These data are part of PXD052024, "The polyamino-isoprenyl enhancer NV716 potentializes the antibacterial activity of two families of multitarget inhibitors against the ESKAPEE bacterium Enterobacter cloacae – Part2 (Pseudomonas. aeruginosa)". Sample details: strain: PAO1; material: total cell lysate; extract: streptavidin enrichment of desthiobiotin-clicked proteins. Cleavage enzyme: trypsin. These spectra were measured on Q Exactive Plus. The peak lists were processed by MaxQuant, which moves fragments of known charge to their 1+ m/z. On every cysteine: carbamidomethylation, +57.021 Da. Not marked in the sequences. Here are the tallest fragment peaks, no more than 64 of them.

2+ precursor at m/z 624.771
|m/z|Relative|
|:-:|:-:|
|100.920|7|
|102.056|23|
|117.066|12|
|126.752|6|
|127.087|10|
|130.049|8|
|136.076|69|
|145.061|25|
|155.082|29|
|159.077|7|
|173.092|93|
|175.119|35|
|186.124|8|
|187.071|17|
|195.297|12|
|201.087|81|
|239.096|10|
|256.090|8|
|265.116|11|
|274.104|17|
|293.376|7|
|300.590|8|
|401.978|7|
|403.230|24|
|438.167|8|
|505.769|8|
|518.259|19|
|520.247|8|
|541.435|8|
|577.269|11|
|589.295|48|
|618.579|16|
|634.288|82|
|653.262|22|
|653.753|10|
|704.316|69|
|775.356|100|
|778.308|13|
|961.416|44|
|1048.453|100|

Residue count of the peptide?
Peptide length = 12 residues.

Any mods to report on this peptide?
No, none.

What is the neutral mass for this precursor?
The neutral mass is 1247.527 Da, from (m/z − 1.00728) × 2.

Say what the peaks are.
y1 = 175.119 | y3 = 403.230 | y4 = 518.259 | y5 = 589.295 | y6 = 704.316 | y7 = 775.356 | y9 = 961.416 | y10 = 1048.453 | b2 = 201.087 | a2 = 173.092 | int(SG-CO) = 117.066 | int(SG) = 145.061 | int(GE-CO) = 159.077 | int(GE) = 187.071 | int(ESG-H2O) = 256.090 | int(ESG) = 274.104 | imm. E = 102.056

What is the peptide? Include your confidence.
  AESGEADADVER - 0.99

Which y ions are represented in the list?
y1, y3, y4, y5, y6, y7, y9 and y10.